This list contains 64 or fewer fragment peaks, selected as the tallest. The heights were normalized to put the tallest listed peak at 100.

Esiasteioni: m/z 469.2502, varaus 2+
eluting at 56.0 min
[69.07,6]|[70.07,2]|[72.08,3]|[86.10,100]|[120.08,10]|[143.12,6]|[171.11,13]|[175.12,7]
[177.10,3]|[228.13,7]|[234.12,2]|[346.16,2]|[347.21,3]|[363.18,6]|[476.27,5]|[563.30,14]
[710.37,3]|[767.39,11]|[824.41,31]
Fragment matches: 175.12 [y1 +R]; 363.18 [y3 +GM]; 476.27 [y4 +L]; 563.30 [y5 +S]; 710.37 [y6 +F]; 767.39 [y7 +G]; 824.41 [y8 +G]; 171.11 [b2 +IG]; 228.13 [b3 +G]; 346.16 [y3-NH3]; 143.12 [a2]; 86.10 [immonium L/I]; 120.08 [immonium F]
Peptide call: IGGFSLGMR
Assignment confidence: confident
Also possible: nothing close
PTMs: none
Error: +0.8 ppm
Backbone bonds with an ion: 7 of 8
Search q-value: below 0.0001

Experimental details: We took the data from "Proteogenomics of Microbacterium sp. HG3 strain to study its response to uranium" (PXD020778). Sample organism: Microbacterium sp. Experimental condition: strain: HG3. Digest: trypsin. The spectra were recorded on Q Exactive HF.